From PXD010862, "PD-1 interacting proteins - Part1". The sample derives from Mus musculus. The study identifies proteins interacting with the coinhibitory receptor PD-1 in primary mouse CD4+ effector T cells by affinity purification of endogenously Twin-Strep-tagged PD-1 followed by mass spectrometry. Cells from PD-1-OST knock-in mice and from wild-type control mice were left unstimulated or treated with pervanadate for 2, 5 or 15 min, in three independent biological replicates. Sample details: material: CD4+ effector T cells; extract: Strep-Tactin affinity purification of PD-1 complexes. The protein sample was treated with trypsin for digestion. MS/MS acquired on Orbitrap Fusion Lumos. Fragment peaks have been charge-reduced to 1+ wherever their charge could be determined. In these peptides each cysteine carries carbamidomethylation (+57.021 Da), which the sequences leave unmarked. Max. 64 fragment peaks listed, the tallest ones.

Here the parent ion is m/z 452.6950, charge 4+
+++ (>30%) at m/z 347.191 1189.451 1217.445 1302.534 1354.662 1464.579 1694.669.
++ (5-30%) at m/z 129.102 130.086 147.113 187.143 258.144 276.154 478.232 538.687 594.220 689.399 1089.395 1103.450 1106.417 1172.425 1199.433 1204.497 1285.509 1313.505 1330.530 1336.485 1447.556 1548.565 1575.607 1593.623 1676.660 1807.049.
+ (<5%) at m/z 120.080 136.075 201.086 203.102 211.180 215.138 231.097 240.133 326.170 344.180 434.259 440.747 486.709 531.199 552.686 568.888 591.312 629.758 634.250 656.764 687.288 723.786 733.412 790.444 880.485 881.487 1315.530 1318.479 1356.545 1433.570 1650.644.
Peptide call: unidentified
Observed mass: 1806.751 Da